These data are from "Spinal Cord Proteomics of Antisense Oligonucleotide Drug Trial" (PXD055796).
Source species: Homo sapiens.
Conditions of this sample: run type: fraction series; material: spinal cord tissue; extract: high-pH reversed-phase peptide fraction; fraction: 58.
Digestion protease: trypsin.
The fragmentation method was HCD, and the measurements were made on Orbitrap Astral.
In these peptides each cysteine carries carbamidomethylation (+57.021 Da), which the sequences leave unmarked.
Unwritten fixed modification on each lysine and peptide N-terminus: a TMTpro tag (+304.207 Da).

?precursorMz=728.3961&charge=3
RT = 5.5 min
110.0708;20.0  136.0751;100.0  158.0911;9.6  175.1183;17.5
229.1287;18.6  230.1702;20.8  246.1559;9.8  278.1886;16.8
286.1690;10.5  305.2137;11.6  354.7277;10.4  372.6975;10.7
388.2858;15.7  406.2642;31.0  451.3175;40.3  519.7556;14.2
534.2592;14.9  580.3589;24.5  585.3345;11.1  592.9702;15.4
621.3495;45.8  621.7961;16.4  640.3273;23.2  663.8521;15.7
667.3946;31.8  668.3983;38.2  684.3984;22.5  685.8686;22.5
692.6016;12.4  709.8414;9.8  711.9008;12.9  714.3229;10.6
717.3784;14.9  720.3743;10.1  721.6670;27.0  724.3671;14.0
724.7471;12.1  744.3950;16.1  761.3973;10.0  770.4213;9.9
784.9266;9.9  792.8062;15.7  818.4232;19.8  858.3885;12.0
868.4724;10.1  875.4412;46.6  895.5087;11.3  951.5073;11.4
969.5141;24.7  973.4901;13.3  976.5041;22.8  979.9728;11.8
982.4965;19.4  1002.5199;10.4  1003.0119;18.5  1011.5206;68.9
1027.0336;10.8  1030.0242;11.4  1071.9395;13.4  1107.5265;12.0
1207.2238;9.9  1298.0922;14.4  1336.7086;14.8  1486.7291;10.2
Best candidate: IHEEEVRELQEQLAR
Probability correct: 99%
PTMs: only the fixed ones
Molecular formula: C87[13C]7H156N26[15N]2O31
Calculated mass: 2182.1667 Da
Precursor error: -0.1 ppm
Explained intensity: 20%
Bond coverage: 7 of 14
Protein match: Glial fibrillary acidic protein (GFAP, P14136)
Residues: 203-217
Protein's organism: Homo sapiens
Observed mass: 2182.166 Da
Residues the ladder does not order: I1-E3, V6-E8, Q10-L13
Fragment ions:
110.0708 → H immonium
158.0911 → y1-NH3+
175.1183 → y1+
229.1287 → y2-NH3+
246.1559 → y2+
305.2137 → cleaved tag
372.6975 → y6++
621.3495 → y10++
663.8521 → b8++
684.3984 → b3+
685.8686 → y11++
744.3950 → y6+
969.5141 → b13++